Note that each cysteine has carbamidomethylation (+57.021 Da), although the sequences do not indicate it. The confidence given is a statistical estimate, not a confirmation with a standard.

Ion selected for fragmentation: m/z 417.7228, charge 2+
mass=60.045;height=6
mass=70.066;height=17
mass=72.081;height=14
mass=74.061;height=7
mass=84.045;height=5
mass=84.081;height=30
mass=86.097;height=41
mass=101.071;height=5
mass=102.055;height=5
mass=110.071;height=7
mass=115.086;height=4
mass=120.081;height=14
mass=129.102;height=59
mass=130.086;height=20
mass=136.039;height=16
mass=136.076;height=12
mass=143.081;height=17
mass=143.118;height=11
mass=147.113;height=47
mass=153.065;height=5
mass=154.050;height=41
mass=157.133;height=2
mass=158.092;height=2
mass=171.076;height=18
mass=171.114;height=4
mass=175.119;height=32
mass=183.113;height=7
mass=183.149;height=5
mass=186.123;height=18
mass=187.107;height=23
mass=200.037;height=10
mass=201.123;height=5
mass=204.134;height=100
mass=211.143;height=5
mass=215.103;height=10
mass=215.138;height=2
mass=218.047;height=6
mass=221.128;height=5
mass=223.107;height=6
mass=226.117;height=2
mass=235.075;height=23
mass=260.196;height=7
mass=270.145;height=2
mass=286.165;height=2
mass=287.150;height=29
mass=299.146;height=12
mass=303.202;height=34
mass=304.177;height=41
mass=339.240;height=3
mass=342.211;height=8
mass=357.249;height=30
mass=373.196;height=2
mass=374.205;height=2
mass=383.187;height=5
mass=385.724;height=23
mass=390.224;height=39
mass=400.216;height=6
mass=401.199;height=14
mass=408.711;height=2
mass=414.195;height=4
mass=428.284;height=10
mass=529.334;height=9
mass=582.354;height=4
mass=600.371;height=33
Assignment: SM(ox)ATAPLK (confident, 99%)
Molecular formula: C35H63N9O12S
Theoretical neutral mass: 833.4317 Da
Explained intensity: 40%
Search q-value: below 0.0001
From protein: GH18 domain-containing protein (100117036, A0A7M7G3R0)
Protein positions: 256-263
Protein's organism: Nasonia vitripennis
Interpreted peaks: y1 = 147.113, y2 = 260.196, y3 = 357.249, y4 = 428.284, y5 = 529.334, y6 = 600.371, y7++ = 374.205, b2 = 235.075, y1-H2O = 129.102, y1-NH3 = 130.086, y3-H2O = 339.240, b2-CH4SO = 171.076, b5-CH4SO = 414.195, a1 = 60.045, parent-CH4SO++ = 385.724, int. TAP = 270.145, immonium P = 70.066, immonium T = 74.061, immonium K-NH3 = 84.081, immonium L/I = 86.097

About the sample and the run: Derived from Nasonia vitripennis. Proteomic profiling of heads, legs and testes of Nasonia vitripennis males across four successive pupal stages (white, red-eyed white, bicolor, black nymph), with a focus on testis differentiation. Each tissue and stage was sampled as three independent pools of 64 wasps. Enzyme: trypsin. The mass spectrometer was Q Exactive HF.